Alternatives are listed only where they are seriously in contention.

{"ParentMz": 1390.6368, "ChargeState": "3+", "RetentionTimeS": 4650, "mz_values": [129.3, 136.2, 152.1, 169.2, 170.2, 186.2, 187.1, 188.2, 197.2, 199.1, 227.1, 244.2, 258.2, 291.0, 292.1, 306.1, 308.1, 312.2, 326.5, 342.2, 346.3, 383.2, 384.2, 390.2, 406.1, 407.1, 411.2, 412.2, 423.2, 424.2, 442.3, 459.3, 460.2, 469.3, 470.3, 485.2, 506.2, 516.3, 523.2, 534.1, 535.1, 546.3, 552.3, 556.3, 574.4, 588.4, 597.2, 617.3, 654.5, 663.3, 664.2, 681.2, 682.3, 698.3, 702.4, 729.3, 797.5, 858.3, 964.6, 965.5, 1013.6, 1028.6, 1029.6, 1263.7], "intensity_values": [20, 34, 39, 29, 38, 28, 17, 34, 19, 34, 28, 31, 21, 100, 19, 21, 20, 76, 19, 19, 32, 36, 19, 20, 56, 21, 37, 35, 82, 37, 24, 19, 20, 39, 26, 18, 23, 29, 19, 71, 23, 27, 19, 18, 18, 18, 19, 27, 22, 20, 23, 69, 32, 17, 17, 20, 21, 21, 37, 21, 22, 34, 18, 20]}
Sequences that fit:
1) C[+57.0215]M[+15.9949]DQFPVDVYQGGAGTSVNMNTNEVLANIGLELM[+15.9949]GHQK, probability 0.50
2) C[+57.0215]MDQFPVDVYQGGAGTSVNM[+15.9949]NTNEVLANIGLELM[+15.9949]GHQK, probability 0.10
Positional isomers that this scan does not fully resolve.
Precursor neutral mass: 4168.889 Da
Labelled peaks (first sequence):
- Imm-Y, 136.2
- y2-NH3, 258.2
- b2, 308.1
- b3, 423.2
- y4, 469.3
- a4, 523.2
- b4-NH3, 534.1
- b4-NH3+i, 535.1
- y12^2, 664.2
- b5-NH3, 681.2
- b5-NH3+i, 682.3
- b5, 698.3
- y6, 729.3
- y7, 858.3
- y9, 1028.6
- y9+i, 1029.6

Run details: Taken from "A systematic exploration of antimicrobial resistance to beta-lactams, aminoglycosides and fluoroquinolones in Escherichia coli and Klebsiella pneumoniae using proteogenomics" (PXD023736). This one is from Escherichia coli. Recorded for this sample: material: cell pellet; medium: Mueller-Hinton II broth; time: overnight culture. enzyme=trypsin. Spectra were recorded on Orbitrap Fusion Lumos using HCD fragmentation. Fragments were measured at unit resolution, so match them within 0.5 m/z.